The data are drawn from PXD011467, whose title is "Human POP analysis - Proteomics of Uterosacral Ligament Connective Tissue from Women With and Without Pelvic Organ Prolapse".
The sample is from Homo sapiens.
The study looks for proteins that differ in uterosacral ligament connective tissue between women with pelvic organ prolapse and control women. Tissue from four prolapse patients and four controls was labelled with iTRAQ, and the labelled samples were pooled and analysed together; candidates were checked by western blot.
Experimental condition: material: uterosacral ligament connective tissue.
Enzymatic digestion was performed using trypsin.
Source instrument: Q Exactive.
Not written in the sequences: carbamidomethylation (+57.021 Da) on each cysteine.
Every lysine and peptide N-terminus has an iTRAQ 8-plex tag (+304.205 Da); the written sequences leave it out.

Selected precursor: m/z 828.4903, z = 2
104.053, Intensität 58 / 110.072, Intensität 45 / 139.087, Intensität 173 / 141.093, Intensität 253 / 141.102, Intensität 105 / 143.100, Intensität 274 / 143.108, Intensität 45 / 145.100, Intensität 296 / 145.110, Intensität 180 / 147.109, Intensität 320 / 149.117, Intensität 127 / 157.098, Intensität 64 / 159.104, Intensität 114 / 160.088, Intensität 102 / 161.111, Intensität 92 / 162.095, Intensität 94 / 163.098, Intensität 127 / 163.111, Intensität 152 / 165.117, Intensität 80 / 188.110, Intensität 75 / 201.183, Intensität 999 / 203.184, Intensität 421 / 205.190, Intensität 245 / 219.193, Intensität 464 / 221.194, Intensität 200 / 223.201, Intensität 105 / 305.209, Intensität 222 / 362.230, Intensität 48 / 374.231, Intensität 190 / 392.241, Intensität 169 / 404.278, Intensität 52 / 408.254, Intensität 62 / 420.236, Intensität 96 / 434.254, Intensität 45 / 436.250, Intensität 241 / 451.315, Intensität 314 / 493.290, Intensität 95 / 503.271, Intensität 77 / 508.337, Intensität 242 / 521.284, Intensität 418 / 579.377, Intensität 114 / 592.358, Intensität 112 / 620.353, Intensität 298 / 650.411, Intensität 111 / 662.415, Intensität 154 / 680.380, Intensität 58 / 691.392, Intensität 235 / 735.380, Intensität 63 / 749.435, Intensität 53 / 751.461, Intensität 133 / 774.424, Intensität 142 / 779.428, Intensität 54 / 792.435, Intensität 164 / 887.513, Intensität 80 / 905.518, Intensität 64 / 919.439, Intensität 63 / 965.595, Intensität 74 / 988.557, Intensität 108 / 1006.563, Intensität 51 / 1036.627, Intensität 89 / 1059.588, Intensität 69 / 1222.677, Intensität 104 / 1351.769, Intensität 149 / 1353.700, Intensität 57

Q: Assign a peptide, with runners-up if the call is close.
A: SEVATLTAAGK
Reliability: 99%

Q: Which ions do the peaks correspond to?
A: y1 451.315, y2 508.337, y3 579.377, y4 650.411, y5 751.461, y7 965.595, y8 1036.627, b1 392.241, b2 521.284, b3 620.353, b4 691.392, b5 792.435, b6 905.518, b7 1006.563, b2-H2O 503.271, b5-H2O 774.424, b6-H2O 887.513, b7-H2O 988.557, b8-H2O 1059.588, a2 493.290, a3 592.358, cleaved tag 305.209